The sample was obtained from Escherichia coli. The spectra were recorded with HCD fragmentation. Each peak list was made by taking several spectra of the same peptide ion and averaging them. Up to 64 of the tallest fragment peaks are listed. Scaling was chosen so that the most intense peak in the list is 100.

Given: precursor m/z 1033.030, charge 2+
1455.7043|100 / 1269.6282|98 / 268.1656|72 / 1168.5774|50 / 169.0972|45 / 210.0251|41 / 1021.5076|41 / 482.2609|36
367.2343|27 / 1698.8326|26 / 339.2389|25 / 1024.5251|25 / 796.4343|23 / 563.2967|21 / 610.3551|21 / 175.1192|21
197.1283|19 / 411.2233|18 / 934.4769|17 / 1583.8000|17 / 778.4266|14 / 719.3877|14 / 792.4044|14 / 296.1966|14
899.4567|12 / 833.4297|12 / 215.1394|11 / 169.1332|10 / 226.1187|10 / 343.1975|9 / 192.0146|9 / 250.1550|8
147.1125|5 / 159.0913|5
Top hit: APVVDKWTFSTNGVSIMGR
Match confidence: 0.99
Alternative assignments: none
Modifications: none
Elemental formula: C92H145N25O27S
Monoisotopic mass: 2064.0462 Da
Backbone bonds with an ion: 13 of 18
Protein: Uncharacterized protein YgeY (ygeY, P65807)
Protein positions: 339-357
Order not fixed by the main ion series: A1-P2, G13-V14, S15-G18
Annotated peaks: 175.12 (y1); 563.30 (y5); 719.39 (y7); 833.43 (y8); 934.48 (y9); 1021.51 (y10); 1168.58 (y11); 1269.63 (y12); 1455.70 (y13); 1583.80 (y14); 792.40 (y14²⁺); 1698.83 (y15); 899.46 (y16²⁺); 169.10 (b2); 268.17 (b3); 367.23 (b4); 482.26 (b5); 610.36 (b6); 796.43 (b7); 250.16 (b3-H2O); 778.43 (b7-H2O); 339.24 (a4); 1024.53 (p-NH3²⁺); 169.13 (int(PV-CO)); 197.13 (int(PV)); 296.20 (int(PVV)); 343.20 (int(VDK)); 411.22 (int(PVVD)); 159.09 (W immonium)